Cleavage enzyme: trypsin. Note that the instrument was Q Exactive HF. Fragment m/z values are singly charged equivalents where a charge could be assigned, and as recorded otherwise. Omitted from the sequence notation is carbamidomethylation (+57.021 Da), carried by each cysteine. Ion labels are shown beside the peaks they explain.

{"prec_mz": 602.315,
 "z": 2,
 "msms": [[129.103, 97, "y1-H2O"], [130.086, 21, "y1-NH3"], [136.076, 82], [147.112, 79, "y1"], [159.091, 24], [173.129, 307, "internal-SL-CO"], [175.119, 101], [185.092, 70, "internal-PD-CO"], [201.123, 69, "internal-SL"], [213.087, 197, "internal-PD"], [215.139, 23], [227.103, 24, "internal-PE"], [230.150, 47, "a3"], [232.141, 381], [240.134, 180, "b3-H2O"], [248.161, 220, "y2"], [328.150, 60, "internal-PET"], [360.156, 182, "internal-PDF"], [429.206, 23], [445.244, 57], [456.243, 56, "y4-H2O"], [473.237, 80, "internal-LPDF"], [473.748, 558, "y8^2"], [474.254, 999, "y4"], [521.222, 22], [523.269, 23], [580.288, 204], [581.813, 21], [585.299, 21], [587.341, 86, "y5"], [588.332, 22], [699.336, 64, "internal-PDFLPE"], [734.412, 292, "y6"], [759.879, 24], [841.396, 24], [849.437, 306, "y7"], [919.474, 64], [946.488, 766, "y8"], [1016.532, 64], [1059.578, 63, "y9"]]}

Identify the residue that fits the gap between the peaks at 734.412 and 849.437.
The spacing of 115.025 matches aspartate (D), whose residue mass is 115.027.

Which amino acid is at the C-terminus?
Lysine, symbol K.

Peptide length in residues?
The peptide is 11 residues long.

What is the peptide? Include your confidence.
GSLPDFLPETK
Reliability: firm
Other contenders: none close